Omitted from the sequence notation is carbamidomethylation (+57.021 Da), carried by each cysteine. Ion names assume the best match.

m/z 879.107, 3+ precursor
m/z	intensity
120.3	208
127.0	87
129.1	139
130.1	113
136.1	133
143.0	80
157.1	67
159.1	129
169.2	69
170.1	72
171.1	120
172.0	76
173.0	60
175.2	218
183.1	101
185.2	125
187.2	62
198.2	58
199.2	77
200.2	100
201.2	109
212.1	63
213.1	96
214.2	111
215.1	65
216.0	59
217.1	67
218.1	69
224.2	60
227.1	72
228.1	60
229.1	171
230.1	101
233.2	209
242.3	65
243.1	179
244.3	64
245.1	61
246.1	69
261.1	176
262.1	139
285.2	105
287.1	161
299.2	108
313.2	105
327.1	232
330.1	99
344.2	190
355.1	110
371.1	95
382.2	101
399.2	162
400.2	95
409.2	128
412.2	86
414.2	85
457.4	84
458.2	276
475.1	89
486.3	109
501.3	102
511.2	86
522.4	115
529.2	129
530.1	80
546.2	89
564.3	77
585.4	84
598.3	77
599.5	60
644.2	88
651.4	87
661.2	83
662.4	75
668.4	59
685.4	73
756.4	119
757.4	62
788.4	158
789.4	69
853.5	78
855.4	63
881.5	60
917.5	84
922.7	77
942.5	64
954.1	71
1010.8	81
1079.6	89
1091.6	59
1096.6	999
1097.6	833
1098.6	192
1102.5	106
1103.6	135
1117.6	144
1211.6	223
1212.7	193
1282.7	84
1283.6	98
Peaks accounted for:
157.1 y1-H2O
159.1 W immonium
175.2 y1
233.2 a2
243.1 b2-H2O
261.1 b2
371.1 b4-H2O
486.3 b5-NH3
546.2 y4-H2O
564.3 y4
598.3 b6-H2O
651.4 y5
661.2 b13²⁺
788.4 y6
789.4 y6 isotope
954.1 y16²⁺
1010.8 y17²⁺
1102.5 y8
Leading candidate: FLAGNILSDGGFQNVWQHSELFR
Confidence: 90%
Molecular formula: C121H175N33O34
Intensity explained: 17%
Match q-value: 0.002
From protein: Mycofactocin maturase MftC (mftC, A0QSB8)
Location: 279-301
Species: Mycolicibacterium smegmatis
Precursor neutral mass: 2634.299 Da

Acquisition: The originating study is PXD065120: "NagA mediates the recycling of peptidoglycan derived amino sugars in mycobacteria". Species of origin: Mycolicibacterium smegmatis. Sample conditions: material: whole cells; medium: Middlebrook 7H9; time: mid-exponential phase (OD600 0.8); genotype: wild type. Protein cleavage by trypsin. Measurements were performed with Orbitrap Fusion as the instrument. Fragments were measured at unit resolution, so match them within 0.5 m/z.